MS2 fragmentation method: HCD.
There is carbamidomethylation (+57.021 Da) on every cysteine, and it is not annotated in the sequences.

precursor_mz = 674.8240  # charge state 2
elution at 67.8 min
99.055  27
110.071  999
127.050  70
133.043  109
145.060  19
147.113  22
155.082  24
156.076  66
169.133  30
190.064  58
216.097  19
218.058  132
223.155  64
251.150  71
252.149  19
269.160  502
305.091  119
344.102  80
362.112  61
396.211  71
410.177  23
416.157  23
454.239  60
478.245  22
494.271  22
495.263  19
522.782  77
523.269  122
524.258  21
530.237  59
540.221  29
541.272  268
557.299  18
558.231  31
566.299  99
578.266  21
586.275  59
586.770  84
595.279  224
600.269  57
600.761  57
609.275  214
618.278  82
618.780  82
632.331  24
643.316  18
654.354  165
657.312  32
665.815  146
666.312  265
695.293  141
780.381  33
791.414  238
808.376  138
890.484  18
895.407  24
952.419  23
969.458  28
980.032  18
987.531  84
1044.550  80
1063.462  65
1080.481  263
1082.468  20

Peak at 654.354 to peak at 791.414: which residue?
They sit 137.060 apart, and that matches histidine (H) (residue mass 137.059).

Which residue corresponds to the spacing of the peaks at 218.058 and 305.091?
Observed 87.033, residue mass 87.032, matched to serine (S).

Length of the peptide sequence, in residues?
Its length is 13 residues.

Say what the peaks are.
ion	m/z
y_2+	269.16
y_4+	454.24
y_5+	541.27
y_6+	654.35
y_7+	791.41
y_7++	396.21
y_8+	890.48
y_9+	987.53
y_9++	494.27
y_10+	1044.55
y_10++	522.78
y_11++	566.30
b_2+	218.06
b_3+	305.09
b_4+	362.11
b_6+	558.23
b_7+	695.29
b_8+	808.38
b_9+	895.41
b_10+	952.42
b_11+	1080.48
b_12++	609.28
y_2-H2O+	251.15
y_11-H2O++	557.30
b_4-H2O+	344.10
b_6-H2O+	540.22
b_11-NH3+	1063.46
b_12-H2O++	600.27
b_12-NH3++	600.76
a_1+	133.04
a_2+	190.06
a_6+	530.24
a_8+	780.38
parent-H2O++	665.82
parent-NH3++	666.31
int(GS-H2O)	127.05
int(GS)	145.06
int(GP)	155.08
int(SGQH)	410.18
imm. H	110.07

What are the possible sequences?
  CGSGPVHISGQHL 99%

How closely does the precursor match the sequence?
The m/z calculates to 674.8250, so the error is -1.4 ppm.